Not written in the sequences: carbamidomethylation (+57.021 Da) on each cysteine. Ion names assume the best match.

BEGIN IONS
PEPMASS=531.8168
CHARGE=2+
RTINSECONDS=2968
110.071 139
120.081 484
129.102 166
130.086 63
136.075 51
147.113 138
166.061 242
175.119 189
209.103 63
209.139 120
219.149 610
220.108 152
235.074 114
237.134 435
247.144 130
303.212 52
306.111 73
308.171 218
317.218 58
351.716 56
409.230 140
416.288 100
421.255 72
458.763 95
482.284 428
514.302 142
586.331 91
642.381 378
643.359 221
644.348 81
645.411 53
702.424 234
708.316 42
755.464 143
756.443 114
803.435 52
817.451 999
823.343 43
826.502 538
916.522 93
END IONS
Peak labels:
147.113  y1+
317.218  y3+
416.288  y4+
642.381  y6+
755.464  y7+
826.502  y8+
482.284  y9++
237.134  b2+
308.171  b3+
421.255  b4+
803.435  b8+
916.522  b9+
458.763  b9++
129.102  y1-H2O+
130.086  y1-NH3+
209.139  a2+
209.103  int HA
110.071  imm. H
Top hit: VHAIPEVGIK
Estimated confidence: very strong
Elemental formula: C49H83N13O13
Theoretical neutral mass: 1061.6233 Da
Precursor error: -4.0 ppm
Matched intensity: 43%
Measured neutral mass: 1061.619 Da
Order taken from the database: P5-E6

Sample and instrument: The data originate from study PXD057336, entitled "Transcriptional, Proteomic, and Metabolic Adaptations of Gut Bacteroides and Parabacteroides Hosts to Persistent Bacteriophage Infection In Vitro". The digestion used trypsin. Instrument used: Orbitrap Exploris 480. Fragmentation used: HCD.